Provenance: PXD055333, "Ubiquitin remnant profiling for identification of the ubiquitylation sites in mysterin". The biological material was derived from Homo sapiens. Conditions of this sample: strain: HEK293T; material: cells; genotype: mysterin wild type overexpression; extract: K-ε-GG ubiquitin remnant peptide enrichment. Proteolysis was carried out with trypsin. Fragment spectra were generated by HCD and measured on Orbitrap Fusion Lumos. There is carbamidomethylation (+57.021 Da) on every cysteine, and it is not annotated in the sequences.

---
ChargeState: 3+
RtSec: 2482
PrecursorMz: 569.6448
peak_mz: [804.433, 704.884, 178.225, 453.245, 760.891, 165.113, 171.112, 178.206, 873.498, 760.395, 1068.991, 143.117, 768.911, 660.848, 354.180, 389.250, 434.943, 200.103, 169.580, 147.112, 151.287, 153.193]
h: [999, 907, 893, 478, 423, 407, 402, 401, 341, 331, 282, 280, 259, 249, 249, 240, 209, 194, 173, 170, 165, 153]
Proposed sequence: VAQAQAQHELEIK[GG]K [0.90]
Mods: a diglycine remnant of ubiquitin on K13; Calculated mass: 1705.9111 Da; Mass error: +0.8 ppm; Explained intensity: 58%; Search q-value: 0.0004; Protein: Centrosomal protein of 131 kDa (CEP131, Q9UPN4); Protein positions: 666-679; Protein's organism: Homo sapiens
Fragment assignments: a2 at 143.117; y1 at 147.112; b2 at 171.112; internal-AQ at 200.103; y2 at 389.250; y10-NH3 2+ at 660.848; y11 2+ at 704.884; y12-NH3 2+ at 760.395; y12-NH3 2+ iso1 at 760.891; y12 2+ at 768.911; y13 2+ at 804.433; y6 at 873.498